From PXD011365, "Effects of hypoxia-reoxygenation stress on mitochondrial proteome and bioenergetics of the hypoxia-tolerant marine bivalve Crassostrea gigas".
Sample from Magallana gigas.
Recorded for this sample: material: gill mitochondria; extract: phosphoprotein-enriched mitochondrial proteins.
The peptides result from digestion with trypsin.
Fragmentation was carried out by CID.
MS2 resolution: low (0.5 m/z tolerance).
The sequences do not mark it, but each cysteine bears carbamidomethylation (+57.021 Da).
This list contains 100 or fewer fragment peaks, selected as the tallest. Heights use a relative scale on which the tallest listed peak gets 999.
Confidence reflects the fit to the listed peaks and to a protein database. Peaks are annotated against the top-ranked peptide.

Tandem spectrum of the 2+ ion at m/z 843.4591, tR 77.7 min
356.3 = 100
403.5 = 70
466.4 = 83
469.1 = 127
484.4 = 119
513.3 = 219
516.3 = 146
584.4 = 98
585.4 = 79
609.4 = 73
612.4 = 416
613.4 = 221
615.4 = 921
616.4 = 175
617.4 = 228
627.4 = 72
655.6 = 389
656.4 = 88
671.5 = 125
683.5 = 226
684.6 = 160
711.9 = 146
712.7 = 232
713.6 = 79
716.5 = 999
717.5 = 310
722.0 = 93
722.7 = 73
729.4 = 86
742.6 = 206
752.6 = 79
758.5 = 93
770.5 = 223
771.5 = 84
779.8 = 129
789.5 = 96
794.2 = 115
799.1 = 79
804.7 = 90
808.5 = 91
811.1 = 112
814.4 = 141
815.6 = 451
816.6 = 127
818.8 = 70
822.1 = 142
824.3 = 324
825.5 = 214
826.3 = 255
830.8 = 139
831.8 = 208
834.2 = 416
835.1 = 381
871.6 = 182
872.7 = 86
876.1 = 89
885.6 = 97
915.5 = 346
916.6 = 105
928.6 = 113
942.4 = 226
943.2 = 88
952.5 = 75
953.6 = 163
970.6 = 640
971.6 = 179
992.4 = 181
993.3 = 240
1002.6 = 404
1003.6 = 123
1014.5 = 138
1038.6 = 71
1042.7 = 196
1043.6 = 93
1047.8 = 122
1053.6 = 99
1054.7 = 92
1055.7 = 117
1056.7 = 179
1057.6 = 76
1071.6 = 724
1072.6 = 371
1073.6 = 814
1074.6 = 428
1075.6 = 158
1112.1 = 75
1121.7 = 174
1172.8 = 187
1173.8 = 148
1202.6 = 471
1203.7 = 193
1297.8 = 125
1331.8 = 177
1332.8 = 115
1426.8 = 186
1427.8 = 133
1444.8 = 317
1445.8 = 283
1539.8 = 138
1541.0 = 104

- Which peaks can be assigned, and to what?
  y5 (615.4), y6 (716.5), y7 (815.6), y8 (928.6), y9 (1042.7), y10 (1202.6), y11 (1331.8), y12 (1444.8), b4 (484.4), b6 (758.5), b7 (871.6), b8 (970.6), b9 (1071.6), b11 (1297.8), b12 (1426.8), b13 (1539.8), b4-H2O (466.4), b5-NH3 (627.4), b8-H2O (952.5), b8-NH3 (953.6), b9-H2O (1053.6), b13^2 or y13-H2O^2 (770.5), precursor-H2O^2 (834.2), y6 isotope (717.5), y7 isotope (816.6), b7 isotope (872.7), b8 isotope (971.6), y9 isotope (1043.6), b9 isotope (1072.6), y10 isotope (1203.7), y11 isotope (1332.8), b12 isotope (1427.8), y12 isotope (1445.8), b13 isotope (1541.0)

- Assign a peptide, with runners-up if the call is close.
  KILECNLVTPEELK (99%)

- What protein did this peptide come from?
  pyruvate dehydrogenase (acetyl-transferring) (CGI_10004181, K1QI11), residues 380 to 393 (not unique: other genes encoding it, 4).